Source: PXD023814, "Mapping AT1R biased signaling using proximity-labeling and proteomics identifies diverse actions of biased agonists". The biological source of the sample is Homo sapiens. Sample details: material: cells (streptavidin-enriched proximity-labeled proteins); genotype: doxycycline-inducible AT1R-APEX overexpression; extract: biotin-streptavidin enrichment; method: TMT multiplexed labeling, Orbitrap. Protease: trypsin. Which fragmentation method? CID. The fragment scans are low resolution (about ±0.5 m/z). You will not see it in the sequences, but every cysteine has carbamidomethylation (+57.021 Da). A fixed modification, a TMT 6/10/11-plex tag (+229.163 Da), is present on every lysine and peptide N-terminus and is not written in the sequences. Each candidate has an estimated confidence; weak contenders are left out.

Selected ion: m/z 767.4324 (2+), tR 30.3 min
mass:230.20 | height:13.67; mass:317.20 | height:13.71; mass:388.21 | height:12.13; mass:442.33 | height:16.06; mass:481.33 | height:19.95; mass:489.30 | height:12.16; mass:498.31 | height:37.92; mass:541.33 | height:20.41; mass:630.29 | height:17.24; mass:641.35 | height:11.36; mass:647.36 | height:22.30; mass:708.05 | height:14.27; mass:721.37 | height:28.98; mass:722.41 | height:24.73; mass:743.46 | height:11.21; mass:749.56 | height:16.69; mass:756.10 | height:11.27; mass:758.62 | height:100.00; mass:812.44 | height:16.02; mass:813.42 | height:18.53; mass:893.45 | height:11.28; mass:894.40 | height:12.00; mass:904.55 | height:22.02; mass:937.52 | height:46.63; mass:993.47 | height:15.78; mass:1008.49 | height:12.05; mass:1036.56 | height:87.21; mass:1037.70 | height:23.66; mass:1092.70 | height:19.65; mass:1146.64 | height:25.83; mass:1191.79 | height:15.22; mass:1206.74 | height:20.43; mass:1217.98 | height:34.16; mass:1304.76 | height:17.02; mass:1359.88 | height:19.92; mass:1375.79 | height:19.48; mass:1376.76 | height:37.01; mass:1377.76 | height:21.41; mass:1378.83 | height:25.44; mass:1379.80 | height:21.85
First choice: SAGGQGSYVPLLR (confidence 99%)
PTMs: only the fixed ones | Calculated monoisotopic mass: 1532.8514 Da | Cleavages seen: 6 of 12 | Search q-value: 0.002 | Source protein: Lipolysis-stimulated lipoprotein receptor (LSR, Q86X29) | Species: Homo sapiens | Observed mass: 1532.850 Da | Peptide ends: one end was not made by the enzyme
Peak assignments:
mass:230.20 | height:13.67 | annotation:unknown; mass:317.20 | height:13.71 | annotation:b1; mass:388.21 | height:12.13 | annotation:b2; mass:442.33 | height:16.06 | annotation:unknown; mass:481.33 | height:19.95 | annotation:y4-17; mass:489.30 | height:12.16 | annotation:unknown; mass:498.31 | height:37.92 | annotation:y4; mass:541.33 | height:20.41 | annotation:unknown; mass:630.29 | height:17.24 | annotation:b5; mass:641.35 | height:11.36 | annotation:unknown; mass:647.36 | height:22.30 | annotation:unknown; mass:708.05 | height:14.27 | annotation:unknown; mass:721.37 | height:28.98 | annotation:unknown; mass:722.41 | height:24.73 | annotation:unknown; mass:743.46 | height:11.21 | annotation:y6-17; mass:749.56 | height:16.69 | annotation:unknown; mass:756.10 | height:11.27 | annotation:unknown; mass:758.62 | height:100.00 | annotation:p-18^2; mass:812.44 | height:16.02 | annotation:unknown; mass:813.42 | height:18.53 | annotation:unknown; mass:893.45 | height:11.28 | annotation:unknown; mass:894.40 | height:12.00 | annotation:unknown; mass:904.55 | height:22.02 | annotation:y8; mass:937.52 | height:46.63 | annotation:b8; mass:993.47 | height:15.78 | annotation:unknown; mass:1008.49 | height:12.05 | annotation:unknown; mass:1036.56 | height:87.21 | annotation:b9; mass:1037.70 | height:23.66 | annotation:b9 isotope; mass:1092.70 | height:19.65 | annotation:unknown; mass:1146.64 | height:25.83 | annotation:y11; mass:1191.79 | height:15.22 | annotation:unknown; mass:1206.74 | height:20.43 | annotation:unknown; mass:1217.98 | height:34.16 | annotation:unknown; mass:1304.76 | height:17.02 | annotation:unknown; mass:1359.88 | height:19.92 | annotation:b12; mass:1375.79 | height:19.48 | annotation:unknown; mass:1376.76 | height:37.01 | annotation:unknown; mass:1377.76 | height:21.41 | annotation:unknown; mass:1378.83 | height:25.44 | annotation:unknown; mass:1379.80 | height:21.85 | annotation:unknown